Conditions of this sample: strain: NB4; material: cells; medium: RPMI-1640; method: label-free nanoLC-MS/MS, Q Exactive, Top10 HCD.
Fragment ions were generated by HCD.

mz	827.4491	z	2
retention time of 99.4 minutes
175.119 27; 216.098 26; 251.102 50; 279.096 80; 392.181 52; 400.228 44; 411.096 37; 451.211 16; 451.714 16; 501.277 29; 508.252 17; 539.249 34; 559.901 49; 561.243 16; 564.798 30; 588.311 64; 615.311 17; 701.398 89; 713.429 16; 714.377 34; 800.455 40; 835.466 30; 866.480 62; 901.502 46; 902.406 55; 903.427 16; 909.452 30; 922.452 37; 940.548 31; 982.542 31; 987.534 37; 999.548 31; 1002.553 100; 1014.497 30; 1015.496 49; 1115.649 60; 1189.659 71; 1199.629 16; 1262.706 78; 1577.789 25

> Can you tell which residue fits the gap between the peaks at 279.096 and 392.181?
The match is leucine or isoleucine (L/I): gap 113.085, residue mass 113.084.

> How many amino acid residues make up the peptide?
14 residues.

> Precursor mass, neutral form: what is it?
First m/z − 1.00728, then × 2: 1652.884 Da.

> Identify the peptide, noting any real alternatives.
DYIFLTTVLSTPQR
Estimated probability: 99%

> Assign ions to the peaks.
y1: 175.12
y3: 400.23
y4: 501.28
y5: 588.31
y6: 701.40
y7: 800.46
y8: 901.50
y9: 1002.55
y10: 1115.65
y11: 1262.71
b2: 279.10
b3: 392.18
b4: 539.25
a2: 251.10

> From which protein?
Calcium uptake protein 1, mitochondrial (MICU1, Q9BPX6), residues 208 to 221.

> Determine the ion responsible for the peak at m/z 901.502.
What appears at m/z 901.502 is y8, namely the last 8 residues (TVLSTPQR), charge 1+.

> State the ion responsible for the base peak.
That peak, m/z 1002.553, is y9: the last 9 residues (TTVLSTPQR), charge 1+.